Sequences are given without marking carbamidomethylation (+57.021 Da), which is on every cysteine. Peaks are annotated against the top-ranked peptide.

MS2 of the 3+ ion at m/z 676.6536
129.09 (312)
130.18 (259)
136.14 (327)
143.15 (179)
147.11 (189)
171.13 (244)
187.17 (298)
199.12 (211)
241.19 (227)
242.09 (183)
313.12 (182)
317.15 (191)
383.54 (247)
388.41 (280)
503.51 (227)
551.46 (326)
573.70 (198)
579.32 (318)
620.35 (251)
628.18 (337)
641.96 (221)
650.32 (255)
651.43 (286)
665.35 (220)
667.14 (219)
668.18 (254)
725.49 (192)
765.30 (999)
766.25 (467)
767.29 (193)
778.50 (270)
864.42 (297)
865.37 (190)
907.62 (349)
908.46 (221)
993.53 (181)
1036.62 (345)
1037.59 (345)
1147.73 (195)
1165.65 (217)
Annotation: 129.09 -> a1 or y1-H2O; 136.14 -> Imm-Y; 147.11 -> y1; 241.19 -> b5-H3PO4^2+; 317.15 -> y3; 383.54 -> b7^2+ or b8-H3PO4^2+; 388.41 -> y4; 551.46 -> y5; 579.32 -> b5; 650.32 -> b6; 725.49 -> y13^2+; 765.30 -> b7; 766.25 -> b7 13C; 778.50 -> y7; 864.42 -> b8; 865.37 -> b8 13C; 907.62 -> y8; 908.46 -> y8 13C; 1036.62 -> y9
Ranking:
#1 RSS(+79.97)PAADVQEENLYAAVK [likely, 80%]
#2 RS(+79.97)SPAADVQEENLYAAVK [unlikely, 20%]
Too few site-determining ions to place the modification firmly.
Source protein: Leukocyte immunoglobulin-like receptor subfamily B member 3 (LILRB3, O75022)
Protein positions: 501-518
Protein's organism: Homo sapiens

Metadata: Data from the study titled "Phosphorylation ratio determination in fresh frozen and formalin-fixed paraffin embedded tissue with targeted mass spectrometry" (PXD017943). Source species: Homo sapiens. The data come from Orbitrap Fusion Lumos. Fragment tolerance: 0.5 m/z.